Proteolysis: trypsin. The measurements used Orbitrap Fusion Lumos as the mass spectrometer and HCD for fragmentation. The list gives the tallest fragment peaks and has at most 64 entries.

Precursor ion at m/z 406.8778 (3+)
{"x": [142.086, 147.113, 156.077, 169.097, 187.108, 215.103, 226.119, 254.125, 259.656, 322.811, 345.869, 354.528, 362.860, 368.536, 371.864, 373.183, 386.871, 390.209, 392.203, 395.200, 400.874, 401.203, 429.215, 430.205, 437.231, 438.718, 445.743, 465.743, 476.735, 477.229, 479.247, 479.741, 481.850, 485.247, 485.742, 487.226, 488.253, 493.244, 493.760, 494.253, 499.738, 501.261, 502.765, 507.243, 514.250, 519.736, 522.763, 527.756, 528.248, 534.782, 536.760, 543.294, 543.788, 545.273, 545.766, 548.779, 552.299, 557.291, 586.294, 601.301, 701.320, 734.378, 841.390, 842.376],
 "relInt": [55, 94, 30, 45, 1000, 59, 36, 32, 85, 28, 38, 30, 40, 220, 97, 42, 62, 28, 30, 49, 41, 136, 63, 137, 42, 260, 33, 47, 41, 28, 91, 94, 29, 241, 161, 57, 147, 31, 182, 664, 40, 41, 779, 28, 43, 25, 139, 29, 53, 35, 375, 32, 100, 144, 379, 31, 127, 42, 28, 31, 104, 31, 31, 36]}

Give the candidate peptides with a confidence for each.
DVNRTDRTNK - 99%

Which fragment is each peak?
147.11 y1; 259.66 y4++; 734.38 y6; 445.74 y7++; 502.77 y8++; 552.30 y9++; 368.54 y9+++; 215.10 b2; 485.25 b4; 586.29 b5; 701.32 b6; 429.22 b7++; 479.74 b8++; 536.76 b9++; 437.23 y7-NH3++; 493.76 y8-H2O++; 494.25 y8-NH3++; 543.29 y9-H2O++; 543.79 y9-NH3++; 527.76 b9-H2O++; 528.25 b9-NH3++; 187.11 a2; 400.87 prec-H2O+++; 401.20 prec-NH3+++; 373.18 int(RTD); 487.23 int(NRTD)